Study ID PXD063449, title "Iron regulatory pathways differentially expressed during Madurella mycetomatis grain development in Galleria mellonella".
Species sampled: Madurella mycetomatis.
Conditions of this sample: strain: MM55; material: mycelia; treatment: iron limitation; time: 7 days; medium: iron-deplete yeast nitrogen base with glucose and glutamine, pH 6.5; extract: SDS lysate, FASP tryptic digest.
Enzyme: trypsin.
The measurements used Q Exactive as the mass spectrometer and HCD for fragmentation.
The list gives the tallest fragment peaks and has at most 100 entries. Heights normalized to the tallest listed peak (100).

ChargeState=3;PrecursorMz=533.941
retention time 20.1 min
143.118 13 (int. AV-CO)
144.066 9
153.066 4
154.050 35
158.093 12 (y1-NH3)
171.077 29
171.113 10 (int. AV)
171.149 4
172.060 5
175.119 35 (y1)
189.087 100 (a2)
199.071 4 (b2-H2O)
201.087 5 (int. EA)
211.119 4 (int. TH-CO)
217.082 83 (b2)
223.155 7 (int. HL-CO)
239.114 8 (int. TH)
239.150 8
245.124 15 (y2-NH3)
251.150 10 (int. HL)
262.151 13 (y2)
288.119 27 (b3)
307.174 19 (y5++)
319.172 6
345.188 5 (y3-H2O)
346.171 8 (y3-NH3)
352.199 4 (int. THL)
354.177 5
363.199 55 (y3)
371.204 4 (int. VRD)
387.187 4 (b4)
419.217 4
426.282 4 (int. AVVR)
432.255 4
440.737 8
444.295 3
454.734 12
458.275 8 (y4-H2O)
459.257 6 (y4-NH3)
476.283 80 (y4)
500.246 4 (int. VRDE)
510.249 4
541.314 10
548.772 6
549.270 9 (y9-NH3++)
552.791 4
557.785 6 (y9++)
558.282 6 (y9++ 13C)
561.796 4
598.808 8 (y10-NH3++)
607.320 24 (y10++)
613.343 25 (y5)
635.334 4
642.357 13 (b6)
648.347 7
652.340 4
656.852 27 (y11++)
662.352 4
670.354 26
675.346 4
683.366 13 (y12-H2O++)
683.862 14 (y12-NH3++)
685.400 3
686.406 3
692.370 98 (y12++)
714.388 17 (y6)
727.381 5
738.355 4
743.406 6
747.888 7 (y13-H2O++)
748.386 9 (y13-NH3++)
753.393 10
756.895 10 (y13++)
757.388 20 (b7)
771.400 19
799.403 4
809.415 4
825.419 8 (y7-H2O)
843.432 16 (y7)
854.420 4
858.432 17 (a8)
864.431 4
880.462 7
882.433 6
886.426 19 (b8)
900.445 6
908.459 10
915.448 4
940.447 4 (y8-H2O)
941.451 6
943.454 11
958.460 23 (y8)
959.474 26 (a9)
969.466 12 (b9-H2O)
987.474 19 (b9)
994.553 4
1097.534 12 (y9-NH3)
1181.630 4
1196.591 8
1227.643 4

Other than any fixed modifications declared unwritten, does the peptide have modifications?
No.

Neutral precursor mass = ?
1598.801 Da. Working: subtract the proton mass 1.00728 from the m/z, then multiply by 3.

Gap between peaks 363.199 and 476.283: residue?
Gap 113.084: leucine or isoleucine (L/I), residue mass 113.084.

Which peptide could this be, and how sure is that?
1. SEAVVRDETHLTSR | near certain